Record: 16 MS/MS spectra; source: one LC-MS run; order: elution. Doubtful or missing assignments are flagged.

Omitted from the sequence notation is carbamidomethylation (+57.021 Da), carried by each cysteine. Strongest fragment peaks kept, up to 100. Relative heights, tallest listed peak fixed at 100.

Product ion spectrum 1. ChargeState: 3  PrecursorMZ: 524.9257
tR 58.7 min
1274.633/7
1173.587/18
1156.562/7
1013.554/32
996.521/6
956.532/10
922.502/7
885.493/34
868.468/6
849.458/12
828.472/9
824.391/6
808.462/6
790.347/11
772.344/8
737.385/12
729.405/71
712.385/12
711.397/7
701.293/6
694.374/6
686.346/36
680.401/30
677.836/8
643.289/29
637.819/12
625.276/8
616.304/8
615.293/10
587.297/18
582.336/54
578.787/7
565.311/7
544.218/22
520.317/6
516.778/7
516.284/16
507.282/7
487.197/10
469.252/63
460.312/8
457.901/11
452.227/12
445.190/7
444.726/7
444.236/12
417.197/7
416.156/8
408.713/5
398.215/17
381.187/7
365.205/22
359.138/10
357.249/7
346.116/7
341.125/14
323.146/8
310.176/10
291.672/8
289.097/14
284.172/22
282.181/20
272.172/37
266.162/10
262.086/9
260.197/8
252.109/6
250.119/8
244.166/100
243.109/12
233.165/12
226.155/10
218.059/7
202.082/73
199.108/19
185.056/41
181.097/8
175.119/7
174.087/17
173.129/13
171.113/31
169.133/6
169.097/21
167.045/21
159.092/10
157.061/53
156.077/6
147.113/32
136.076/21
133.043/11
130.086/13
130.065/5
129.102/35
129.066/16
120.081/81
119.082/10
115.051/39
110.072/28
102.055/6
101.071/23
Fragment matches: 147.113 = y1, 284.172 = y2, 398.215 = y3, 469.252 = y4, 582.336 = y5, 291.672 = y5^2, 729.405 = y6, 365.205 = y6^2, 828.472 = y7, 885.493 = y8, 956.532 = y9, 1013.554 = y10, 507.282 = y10^2, 1173.587 = y11, 587.297 = y11^2, 1274.633 = y12, 637.819 = y12^2, 686.346 = y13^2, 457.901 = y13^3, 202.082 = b2, 129.102 = y1-H2O, 130.086 = y1-NH3, 266.162 = y2-H2O, 381.187 = y3-NH3, 452.227 = y4-NH3, 565.311 = y5-NH3, 712.385 = y6-NH3, 868.468 = y8-NH3, 996.521 = y10-NH3, 1156.562 = y11-NH3, 578.787 = y11-NH3^2, 677.836 = y13-NH3^2, 185.056 = b2-NH3, 174.087 = a2, 101.071 = int(GA-CO), 129.066 = int(GA), 171.113 = int(PT-CO), 181.097 = int(PT-H2O), 199.108 = int(PT), 218.059 = int(CG), 252.109 = int(NH), 262.086 = int(TC), 289.097 = int(CGA), 323.146 = int(ANH), 346.116 = int(CGAG), 359.138 = int(PTC), 487.197 = int(PTCGA), 544.218 = int(PTCGAG), 110.072 = Imm-H, 120.081 = Imm-F, 133.043 = Imm-C(cam)
Candidates:
1) SNPTCGAGVFLANHK 0.99
Molecular formula: C67H105N21O21S; Share of listed intensity explained: 60%; Stretches of unproven order: S1-N2

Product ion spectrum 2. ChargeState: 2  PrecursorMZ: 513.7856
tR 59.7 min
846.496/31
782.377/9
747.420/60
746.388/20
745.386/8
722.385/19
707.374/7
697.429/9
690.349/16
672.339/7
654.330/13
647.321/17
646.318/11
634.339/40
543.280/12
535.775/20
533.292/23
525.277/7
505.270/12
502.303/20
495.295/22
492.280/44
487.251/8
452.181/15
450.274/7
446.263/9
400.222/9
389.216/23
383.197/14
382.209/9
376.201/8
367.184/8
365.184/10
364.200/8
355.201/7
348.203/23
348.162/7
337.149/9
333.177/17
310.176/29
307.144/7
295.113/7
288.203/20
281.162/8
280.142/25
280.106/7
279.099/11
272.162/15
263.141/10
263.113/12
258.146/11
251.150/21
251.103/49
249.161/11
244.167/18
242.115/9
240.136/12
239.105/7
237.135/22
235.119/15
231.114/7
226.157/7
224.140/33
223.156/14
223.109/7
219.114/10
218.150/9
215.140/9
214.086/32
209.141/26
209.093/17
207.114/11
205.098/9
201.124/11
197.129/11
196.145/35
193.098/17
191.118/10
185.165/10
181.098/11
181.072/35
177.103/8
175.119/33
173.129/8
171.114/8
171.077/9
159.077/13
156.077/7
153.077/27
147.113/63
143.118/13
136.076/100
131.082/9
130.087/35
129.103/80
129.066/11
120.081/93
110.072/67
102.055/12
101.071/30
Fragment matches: 147.113 = y1, 333.177 = y3, 446.263 = y4, 533.292 = y5, 634.339 = y6, 747.420 = y7, 846.496 = y8, 181.072 = b1, 280.142 = b2, 376.201 = b7^2, 129.103 = y1-H2O, 130.087 = y1-NH3, 258.146 = y2-H2O, 153.077 = a1, 505.270 = parent-NH3^2, 102.055 = Imm-E, 110.072 = Imm-H
Candidates:
1) (+43.01)-HVLTSIGEK 0.90
Molecular formula: C44H75N13O15; Share of listed intensity explained: 29%; Stretches of unproven order: none

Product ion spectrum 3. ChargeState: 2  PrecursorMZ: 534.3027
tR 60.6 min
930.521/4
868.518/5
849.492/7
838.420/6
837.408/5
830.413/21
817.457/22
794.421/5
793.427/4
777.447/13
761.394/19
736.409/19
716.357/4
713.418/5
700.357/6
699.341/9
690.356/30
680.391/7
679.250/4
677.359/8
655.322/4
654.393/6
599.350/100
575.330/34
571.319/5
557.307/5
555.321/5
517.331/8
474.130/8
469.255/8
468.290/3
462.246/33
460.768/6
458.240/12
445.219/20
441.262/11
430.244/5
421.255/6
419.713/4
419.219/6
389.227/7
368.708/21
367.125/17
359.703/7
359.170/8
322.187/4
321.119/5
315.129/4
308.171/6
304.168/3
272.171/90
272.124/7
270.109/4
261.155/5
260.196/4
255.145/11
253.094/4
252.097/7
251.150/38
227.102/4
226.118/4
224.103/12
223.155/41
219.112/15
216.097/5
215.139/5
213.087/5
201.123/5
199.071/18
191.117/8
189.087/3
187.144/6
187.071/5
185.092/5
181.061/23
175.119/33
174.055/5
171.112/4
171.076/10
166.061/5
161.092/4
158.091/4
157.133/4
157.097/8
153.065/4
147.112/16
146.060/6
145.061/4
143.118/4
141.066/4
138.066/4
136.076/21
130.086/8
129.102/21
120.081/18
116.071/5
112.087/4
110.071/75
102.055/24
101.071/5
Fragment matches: 175.119 = y1, 599.350 = y5, 736.409 = y6, 368.708 = y6^2, 849.492 = y7, 460.768 = y8^2, 219.112 = b2, 469.255 = b4, 794.421 = b7, 158.091 = y1-NH3, 359.703 = y6-H2O^2, 191.117 = a2, 441.262 = a4, 322.187 = int(ALH), 102.055 = Imm-E, 110.071 = Imm-H, 112.087 = Imm-R-NH3, 120.081 = Imm-F
Candidates:
1) FALHPEVVR 0.99
Molecular formula: C50H78N14O12; Share of listed intensity explained: 31%; Stretches of unproven order: P5-V7

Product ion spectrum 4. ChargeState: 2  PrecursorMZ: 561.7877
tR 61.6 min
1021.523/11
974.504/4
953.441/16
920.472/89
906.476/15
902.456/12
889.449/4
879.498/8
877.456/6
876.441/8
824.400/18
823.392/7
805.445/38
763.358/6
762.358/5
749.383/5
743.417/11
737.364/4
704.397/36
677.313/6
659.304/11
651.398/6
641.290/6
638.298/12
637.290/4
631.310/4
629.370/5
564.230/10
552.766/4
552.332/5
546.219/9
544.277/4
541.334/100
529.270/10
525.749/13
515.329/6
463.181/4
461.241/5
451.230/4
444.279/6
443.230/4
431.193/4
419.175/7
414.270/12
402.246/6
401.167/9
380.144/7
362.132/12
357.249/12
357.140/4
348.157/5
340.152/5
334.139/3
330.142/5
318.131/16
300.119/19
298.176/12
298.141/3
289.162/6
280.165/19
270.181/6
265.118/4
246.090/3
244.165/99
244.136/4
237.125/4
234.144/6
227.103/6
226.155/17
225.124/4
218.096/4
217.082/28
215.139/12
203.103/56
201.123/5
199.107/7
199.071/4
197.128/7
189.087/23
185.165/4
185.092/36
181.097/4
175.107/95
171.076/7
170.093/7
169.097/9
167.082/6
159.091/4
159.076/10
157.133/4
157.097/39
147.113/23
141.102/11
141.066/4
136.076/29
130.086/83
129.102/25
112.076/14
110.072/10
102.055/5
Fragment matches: 147.113 = y1, 244.165 = y2, 357.249 = y3, 444.279 = y4, 541.334 = y5, 704.397 = y6, 805.445 = y7, 920.472 = y8, 1021.523 = y9, 203.103 = b2, 318.131 = b3, 419.175 = b4, 129.102 = y1-H2O, 130.086 = y1-NH3, 226.155 = y2-H2O, 902.456 = y8-H2O, 185.092 = b2-H2O, 300.119 = b3-H2O, 401.167 = b4-H2O, 564.230 = b5-H2O, 175.107 = a2, 189.087 = int(TD-CO), 199.071 = int(TD-H2O), 201.123 = int(SL), 217.082 = int(TD), 237.125 = int(TY-CO), 265.118 = int(TY), 280.165 = int(PSL-H2O), 298.176 = int(PSL), 330.142 = int(YPS-H2O), 348.157 = int(YPS), 362.132 = int(DTY-H2O), 380.144 = int(DTY), 461.241 = int(YPSL), 136.076 = Imm-Y
Candidates:
1) TTDTYPSLPK 0.99
Molecular formula: C50H79N11O18; Share of listed intensity explained: 67%; Stretches of unproven order: none

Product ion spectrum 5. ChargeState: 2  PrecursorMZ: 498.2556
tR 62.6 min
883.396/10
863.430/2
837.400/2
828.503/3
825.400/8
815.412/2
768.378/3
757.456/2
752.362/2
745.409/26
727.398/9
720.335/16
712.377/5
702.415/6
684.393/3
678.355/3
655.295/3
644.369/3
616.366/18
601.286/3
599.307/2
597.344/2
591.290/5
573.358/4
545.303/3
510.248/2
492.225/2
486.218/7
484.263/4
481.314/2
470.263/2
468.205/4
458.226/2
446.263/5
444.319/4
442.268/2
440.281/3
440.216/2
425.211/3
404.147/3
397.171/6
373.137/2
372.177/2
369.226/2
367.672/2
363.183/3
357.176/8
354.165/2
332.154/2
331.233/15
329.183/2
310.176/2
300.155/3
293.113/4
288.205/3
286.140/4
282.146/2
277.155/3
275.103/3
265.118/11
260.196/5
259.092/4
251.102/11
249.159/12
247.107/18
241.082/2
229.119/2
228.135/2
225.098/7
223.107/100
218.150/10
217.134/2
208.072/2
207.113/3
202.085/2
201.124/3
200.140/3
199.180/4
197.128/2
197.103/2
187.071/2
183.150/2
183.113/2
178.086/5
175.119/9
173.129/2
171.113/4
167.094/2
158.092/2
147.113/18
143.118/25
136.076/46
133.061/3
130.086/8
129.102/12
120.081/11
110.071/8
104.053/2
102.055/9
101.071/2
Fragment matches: 147.113 = y1, 260.196 = y2, 331.233 = y3, 446.263 = y4, 616.366 = y6, 745.409 = y7, 251.102 = b2, 129.102 = y1-H2O, 130.086 = y1-NH3, 727.398 = y7-H2O, 223.107 = a2, 143.118 = int(GI-CO), 171.113 = int(GI), 187.071 = int(EG), 201.124 = int(ID-CO), 229.119 = int(ID), 265.118 = int(YE-CO), 275.103 = int(YE-H2O), 282.146 = int(EGI-H2O), 286.140 = int(GID), 293.113 = int(YE), 300.155 = int(EGI), 357.176 = int(GIDA), 102.055 = Imm-E, 136.076 = Imm-Y
Candidates:
1) SYEGIDAIK 0.99
Molecular formula: C44H70N10O16; Share of listed intensity explained: 55%; Stretches of unproven order: S1-Y2, G4-I5

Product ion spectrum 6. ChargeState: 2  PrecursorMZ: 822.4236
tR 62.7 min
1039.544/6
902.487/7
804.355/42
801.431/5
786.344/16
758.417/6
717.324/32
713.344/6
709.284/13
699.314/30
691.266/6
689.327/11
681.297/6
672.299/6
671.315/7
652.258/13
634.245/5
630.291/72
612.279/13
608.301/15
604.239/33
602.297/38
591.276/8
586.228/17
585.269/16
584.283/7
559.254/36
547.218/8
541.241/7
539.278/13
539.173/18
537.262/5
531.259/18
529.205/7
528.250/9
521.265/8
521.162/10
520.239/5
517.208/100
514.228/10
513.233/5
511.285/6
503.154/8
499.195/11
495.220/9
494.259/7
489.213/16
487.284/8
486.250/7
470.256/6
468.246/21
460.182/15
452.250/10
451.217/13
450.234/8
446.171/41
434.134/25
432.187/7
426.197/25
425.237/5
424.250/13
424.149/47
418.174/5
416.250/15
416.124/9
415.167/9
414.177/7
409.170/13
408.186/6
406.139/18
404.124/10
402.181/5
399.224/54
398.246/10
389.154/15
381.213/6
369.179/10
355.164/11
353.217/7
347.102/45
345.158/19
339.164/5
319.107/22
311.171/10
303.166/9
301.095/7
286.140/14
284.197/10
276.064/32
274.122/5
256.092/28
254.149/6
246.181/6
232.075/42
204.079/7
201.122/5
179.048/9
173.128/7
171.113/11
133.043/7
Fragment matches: 246.181 = y2, 801.431 = y8, 902.487 = y9, 1039.544 = y10, 201.122 = b2, 713.344 = y13-H2O^2, 311.171 = b3-H2O, 173.128 = a2
Candidates:
1) TVQEFHTGIDNGVVK 0.40

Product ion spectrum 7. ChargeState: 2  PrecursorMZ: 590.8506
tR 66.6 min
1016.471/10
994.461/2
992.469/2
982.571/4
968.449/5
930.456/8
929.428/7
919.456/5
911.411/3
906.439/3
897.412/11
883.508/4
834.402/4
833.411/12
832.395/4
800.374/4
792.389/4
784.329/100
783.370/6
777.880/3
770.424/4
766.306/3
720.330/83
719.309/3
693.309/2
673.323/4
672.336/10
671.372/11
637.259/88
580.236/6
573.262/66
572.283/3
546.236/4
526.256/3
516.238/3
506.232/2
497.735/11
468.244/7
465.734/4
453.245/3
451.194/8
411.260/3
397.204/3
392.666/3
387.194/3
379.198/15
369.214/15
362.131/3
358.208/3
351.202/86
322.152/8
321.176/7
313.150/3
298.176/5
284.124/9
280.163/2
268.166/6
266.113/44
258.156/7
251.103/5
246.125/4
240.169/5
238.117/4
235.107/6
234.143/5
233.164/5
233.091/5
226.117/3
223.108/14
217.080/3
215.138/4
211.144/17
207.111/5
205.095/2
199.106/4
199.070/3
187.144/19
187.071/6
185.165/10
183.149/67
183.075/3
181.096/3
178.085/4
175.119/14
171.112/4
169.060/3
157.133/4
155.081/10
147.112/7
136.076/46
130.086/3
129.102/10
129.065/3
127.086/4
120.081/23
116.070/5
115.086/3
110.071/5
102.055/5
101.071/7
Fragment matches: none made
Candidates: unassigned

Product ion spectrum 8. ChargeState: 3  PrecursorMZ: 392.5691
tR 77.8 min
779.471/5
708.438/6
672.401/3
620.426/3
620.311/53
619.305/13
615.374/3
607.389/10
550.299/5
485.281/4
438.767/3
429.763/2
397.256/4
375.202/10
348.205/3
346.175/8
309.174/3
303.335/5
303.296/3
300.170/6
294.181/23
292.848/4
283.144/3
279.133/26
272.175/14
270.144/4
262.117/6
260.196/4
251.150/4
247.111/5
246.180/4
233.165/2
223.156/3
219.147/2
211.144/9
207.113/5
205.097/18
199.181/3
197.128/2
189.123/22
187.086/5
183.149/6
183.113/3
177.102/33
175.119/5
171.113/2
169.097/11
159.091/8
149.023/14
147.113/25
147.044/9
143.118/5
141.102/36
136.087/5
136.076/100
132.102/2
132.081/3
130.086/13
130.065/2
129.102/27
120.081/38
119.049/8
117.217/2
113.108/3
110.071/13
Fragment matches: 147.113 = y1, 260.196 = y2, 397.256 = y3, 607.389 = y5, 708.438 = y6, 779.471 = y7, 438.767 = y8^2, 292.848 = y8^3, 300.170 = b2, 129.102 = y1-H2O, 130.086 = y1-NH3, 429.763 = y8-H2O^2, 272.175 = a2, 110.071 = Imm-H, 159.091 = Imm-W
Candidates:
1) IWPATPIHIK 0.95
Molecular formula: C58H90N14O12; Share of listed intensity explained: 21%; Stretches of unproven order: I1-W2, P6-I7

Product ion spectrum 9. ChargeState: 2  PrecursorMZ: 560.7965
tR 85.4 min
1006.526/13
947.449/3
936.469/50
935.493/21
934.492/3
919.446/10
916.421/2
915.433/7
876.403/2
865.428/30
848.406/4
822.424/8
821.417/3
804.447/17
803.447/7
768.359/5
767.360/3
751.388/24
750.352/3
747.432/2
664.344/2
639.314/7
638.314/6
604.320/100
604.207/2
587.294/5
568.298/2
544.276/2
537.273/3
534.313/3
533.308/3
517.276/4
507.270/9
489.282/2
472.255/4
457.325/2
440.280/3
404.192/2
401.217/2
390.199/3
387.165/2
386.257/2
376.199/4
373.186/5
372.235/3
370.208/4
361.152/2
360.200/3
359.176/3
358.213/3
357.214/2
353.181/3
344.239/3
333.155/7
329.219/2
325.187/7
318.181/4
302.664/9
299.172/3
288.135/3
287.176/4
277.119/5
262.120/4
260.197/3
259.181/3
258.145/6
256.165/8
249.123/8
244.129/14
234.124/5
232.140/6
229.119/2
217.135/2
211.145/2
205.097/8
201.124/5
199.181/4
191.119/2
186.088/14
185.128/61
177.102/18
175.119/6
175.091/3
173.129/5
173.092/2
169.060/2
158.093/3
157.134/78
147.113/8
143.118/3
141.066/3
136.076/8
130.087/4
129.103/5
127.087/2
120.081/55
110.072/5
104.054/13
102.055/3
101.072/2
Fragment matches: 175.119 = y1, 232.140 = y2, 360.200 = y3, 507.270 = y4, 604.320 = y5, 302.664 = y5^2, 751.388 = y6, 376.199 = y6^2, 865.428 = y7, 936.469 = y8, 185.128 = b2, 256.165 = b3, 370.208 = b4, 517.276 = b5, 158.093 = y1-NH3, 587.294 = y5-NH3, 848.406 = y7-NH3, 919.446 = y8-NH3, 353.181 = b4-NH3, 157.134 = a2, 489.282 = a5, 186.088 = int(AN), 234.124 = int(NF-CO), 262.120 = int(NF), 299.172 = int(LAN), 333.155 = int(ANF), 373.186 = int(PFQ), 101.072 = Imm-Q, 120.081 = Imm-F
Candidates:
1) ALANFPFQGR 0.99
Molecular formula: C52H77N15O13; Share of listed intensity explained: 61%; Stretches of unproven order: A1-L2

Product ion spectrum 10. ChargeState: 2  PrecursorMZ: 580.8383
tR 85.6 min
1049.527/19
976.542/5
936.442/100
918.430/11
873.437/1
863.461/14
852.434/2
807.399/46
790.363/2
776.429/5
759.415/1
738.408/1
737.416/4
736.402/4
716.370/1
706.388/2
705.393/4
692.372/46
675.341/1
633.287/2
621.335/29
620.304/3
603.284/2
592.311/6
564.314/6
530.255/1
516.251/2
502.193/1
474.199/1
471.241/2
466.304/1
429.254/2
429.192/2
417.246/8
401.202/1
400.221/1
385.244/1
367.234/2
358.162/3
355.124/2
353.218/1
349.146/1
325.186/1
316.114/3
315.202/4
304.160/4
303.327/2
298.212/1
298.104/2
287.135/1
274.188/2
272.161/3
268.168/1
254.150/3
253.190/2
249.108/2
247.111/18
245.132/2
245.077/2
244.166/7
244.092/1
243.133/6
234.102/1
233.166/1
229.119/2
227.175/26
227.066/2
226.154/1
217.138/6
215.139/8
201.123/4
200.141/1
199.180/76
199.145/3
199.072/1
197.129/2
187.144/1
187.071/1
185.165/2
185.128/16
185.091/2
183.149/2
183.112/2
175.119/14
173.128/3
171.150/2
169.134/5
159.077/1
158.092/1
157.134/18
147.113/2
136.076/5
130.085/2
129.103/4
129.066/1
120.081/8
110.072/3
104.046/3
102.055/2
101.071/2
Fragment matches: 147.113 = y1, 244.166 = y2, 315.202 = y3, 592.311 = y5, 705.393 = y6, 776.429 = y7, 863.461 = y8, 976.542 = y9, 185.128 = b2, 298.212 = b3, 385.244 = b4, 129.103 = y1-H2O, 130.085 = y1-NH3, 226.154 = y2-H2O, 367.234 = b4-H2O, 157.134 = a2, 136.076 = Imm-Y
Candidates:
1) ALLSAIYNAPK 0.90
Molecular formula: C54H89N13O15; Share of listed intensity explained: 15%; Stretches of unproven order: A1-L2, Y7-N8

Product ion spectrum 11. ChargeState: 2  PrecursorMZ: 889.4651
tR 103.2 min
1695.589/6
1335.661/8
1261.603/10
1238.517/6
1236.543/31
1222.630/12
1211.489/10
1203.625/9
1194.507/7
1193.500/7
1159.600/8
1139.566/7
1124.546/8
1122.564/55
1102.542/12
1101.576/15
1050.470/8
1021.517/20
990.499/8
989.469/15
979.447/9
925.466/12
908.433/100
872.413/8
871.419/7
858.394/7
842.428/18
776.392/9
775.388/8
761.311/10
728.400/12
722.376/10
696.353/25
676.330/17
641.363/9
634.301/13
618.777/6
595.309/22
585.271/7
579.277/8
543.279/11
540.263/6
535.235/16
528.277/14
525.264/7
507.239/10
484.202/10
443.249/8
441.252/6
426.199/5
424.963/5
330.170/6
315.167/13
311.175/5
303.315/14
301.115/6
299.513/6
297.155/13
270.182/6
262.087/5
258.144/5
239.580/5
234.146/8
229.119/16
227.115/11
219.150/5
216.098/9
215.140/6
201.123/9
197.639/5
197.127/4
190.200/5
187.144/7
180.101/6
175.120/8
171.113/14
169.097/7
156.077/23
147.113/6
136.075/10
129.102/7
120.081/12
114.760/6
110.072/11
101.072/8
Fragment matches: 147.113 = y1, 234.146 = y2, 595.309 = y5, 696.353 = y6, 908.433 = y8, 1021.517 = y9, 1122.564 = y10, 1335.661 = y12, 229.119 = b2, 443.249 = b4, 129.102 = y1-H2O, 1203.625 = y11-H2O, 540.263 = b5-NH3, 201.123 = a2, 297.155 = int(TNV-H2O), 315.167 = int(TNV), 136.075 = Imm-Y
Candidates:
1) IDLTNVTLPDTPTYSK 0.99
Molecular formula: C79H128N18O28; Share of listed intensity explained: 35%; Stretches of unproven order: I1-D2, L3-T4, N5-V6, P9-D10, P12-Y14

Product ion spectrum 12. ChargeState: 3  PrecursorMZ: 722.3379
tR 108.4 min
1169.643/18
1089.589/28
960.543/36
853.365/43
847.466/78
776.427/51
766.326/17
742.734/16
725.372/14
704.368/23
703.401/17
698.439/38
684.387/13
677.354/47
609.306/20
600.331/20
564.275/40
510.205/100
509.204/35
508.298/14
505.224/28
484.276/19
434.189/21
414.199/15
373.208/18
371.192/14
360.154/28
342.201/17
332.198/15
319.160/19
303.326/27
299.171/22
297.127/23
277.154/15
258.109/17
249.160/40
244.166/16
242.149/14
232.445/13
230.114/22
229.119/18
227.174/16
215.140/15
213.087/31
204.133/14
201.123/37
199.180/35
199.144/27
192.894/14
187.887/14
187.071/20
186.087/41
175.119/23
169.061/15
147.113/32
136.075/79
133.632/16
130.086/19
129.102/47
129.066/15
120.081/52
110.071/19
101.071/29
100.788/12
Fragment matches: 147.113 = y1, 204.133 = y2, 319.160 = y3, 434.189 = y4, 505.224 = y5, 766.326 = y7, 853.365 = y8, 186.087 = b2, 299.171 = b3, 414.199 = b4, 129.102 = y1-H2O, 130.086 = y1-NH3, 169.061 = b2-NH3, 101.071 = Imm-Q, 120.081 = Imm-F
Candidates:
1) GQLDLINDGEGSLSNFADN(+0.98)GK 0.99
Molecular formula: C90H141N25O37; Share of listed intensity explained: 24%; Stretches of unproven order: G1-Q2, L5-L13, N15-F16

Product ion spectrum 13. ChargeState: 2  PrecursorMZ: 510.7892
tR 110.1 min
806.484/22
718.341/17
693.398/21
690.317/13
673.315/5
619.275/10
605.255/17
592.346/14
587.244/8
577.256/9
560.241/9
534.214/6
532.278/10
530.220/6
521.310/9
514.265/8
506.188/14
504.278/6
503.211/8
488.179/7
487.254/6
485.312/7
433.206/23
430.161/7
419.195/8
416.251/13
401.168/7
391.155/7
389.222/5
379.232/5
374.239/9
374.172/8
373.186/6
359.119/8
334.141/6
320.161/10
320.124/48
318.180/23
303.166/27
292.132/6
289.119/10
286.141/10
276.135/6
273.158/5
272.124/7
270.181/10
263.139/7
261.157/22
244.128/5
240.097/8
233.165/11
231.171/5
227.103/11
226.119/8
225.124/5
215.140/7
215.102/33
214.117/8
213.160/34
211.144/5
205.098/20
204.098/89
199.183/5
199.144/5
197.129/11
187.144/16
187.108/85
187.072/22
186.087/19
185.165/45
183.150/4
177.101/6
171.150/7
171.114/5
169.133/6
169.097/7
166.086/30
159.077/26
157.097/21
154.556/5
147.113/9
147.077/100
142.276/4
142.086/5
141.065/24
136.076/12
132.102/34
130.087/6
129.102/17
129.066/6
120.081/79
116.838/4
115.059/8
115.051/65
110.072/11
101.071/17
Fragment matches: 147.113 = y1, 261.157 = y2, 374.239 = y3, 521.310 = y4, 592.346 = y5, 693.398 = y6, 806.484 = y7, 215.102 = b2, 129.102 = y1-H2O, 130.087 = y1-NH3, 244.128 = y2-NH3, 504.278 = y4-NH3, 187.108 = a2, 320.161 = int(TAF), 120.081 = Imm-F
Candidates:
1) DVLTAFLNK 0.98
Molecular formula: C47H77N11O14; Share of listed intensity explained: 23%; Stretches of unproven order: D1-V2

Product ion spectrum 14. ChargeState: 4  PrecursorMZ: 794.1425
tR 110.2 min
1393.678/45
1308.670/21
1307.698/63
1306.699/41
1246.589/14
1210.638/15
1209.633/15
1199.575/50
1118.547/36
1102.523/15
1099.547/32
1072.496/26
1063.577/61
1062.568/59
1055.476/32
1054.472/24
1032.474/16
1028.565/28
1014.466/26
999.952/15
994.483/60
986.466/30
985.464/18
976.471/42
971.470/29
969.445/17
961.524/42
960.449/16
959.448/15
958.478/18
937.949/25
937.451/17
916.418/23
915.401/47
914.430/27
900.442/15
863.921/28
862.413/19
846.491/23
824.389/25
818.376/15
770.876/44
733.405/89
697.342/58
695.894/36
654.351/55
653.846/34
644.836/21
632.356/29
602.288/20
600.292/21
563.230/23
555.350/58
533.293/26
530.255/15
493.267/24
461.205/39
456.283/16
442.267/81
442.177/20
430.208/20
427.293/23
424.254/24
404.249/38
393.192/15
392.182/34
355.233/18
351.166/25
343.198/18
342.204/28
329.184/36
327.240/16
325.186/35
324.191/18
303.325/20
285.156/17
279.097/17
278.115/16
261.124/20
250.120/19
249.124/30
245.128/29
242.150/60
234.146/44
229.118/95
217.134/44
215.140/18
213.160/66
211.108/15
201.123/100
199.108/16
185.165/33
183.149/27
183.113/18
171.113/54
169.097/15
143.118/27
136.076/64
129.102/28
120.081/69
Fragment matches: 1102.523 = y11, 1393.678 = y14, 697.342 = y14^2, 770.876 = y15^2, 863.921 = y17^2, 937.451 = y18^2, 994.483 = y19^2, 1099.547 = y21^2, 229.118 = b2, 342.204 = b3, 862.413 = b7, 976.471 = b8, 900.442 = y9-NH3, 985.464 = y19-H2O^2, 211.108 = b2-H2O, 324.191 = b3-H2O, 602.288 = b5-H2O, 959.448 = b8-NH3, 201.123 = a2, 325.186 = int(NPI), 392.182 = int(LYD), 120.081 = Imm-F, 136.076 = Imm-Y, 937.949 = y18^2 isotope, 960.449 = b8-NH3 isotope
Candidates:
1) EVLYDLENPINFSVFPGHQGGPHNHTIAA 0.90
Molecular formula: C144H209N39O43; Share of listed intensity explained: 29%; Stretches of unproven order: E1-V2, Y4-E7, P9-I10, S13-V14, P16-H18, Q19-A29

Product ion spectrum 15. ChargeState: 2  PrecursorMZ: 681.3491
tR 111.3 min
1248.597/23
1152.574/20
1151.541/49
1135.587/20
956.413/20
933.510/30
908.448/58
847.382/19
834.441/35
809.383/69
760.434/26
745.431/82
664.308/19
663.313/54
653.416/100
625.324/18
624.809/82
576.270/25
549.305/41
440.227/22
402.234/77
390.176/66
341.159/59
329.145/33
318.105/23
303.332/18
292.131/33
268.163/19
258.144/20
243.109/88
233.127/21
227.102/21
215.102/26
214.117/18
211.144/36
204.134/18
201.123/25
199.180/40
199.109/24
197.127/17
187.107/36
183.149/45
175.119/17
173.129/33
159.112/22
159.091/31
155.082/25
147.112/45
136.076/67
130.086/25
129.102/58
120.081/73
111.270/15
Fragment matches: 147.112 = y1, 204.134 = y2, 402.234 = y4, 549.305 = y5, 809.383 = y7, 908.448 = y8, 1151.541 = y10, 576.270 = y10^2, 1248.597 = y11, 624.809 = y11^2, 211.144 = b2, 268.163 = b3, 129.102 = y1-H2O, 130.086 = y1-NH3, 187.107 = y2-NH3, 183.149 = a2, 341.159 = int(PGW), 440.227 = int(PGWV), 120.081 = Imm-F, 159.091 = Imm-W
Candidates:
1) IPGWVMEFPTGK 0.99
Molecular formula: C65H96N14O16S; Share of listed intensity explained: 45%; Stretches of unproven order: M6-E7, P9-T10

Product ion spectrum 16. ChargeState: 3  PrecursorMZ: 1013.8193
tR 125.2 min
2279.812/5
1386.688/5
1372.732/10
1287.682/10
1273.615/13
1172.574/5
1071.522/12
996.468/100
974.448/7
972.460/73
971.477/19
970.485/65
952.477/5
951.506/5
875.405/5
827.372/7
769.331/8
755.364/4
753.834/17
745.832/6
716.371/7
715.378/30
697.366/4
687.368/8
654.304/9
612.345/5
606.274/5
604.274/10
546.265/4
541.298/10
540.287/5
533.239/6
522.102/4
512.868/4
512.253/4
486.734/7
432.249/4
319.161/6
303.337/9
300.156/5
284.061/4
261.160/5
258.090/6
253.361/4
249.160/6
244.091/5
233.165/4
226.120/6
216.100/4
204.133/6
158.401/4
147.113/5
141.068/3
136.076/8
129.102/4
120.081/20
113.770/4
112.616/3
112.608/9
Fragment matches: 147.113 = y1, 204.133 = y2, 319.161 = y3, 432.249 = y4, 715.378 = y6, 875.405 = y7, 972.460 = y8, 486.734 = y8^2, 1071.522 = y9, 1172.574 = y10, 1273.615 = y11, 533.239 = b5, 604.274 = b6, 129.102 = y1-H2O, 697.366 = y6-H2O, 226.120 = int(AGP), 512.253 = int(PWLD), 654.304 = int(PCPWL), 769.331 = int(PCPWLD), 120.081 = Imm-F
Candidates:
1) LSM(+15.99)ANAGPNTNGSQFFITTVPCPWLDGK 0.90
Molecular formula: C134H203N35O42S2; Share of listed intensity explained: 38%; Stretches of unproven order: L1-N5, G7-I17, P23-W24

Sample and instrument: Protein digestion was performed with trypsin. Fragmentation: HCD.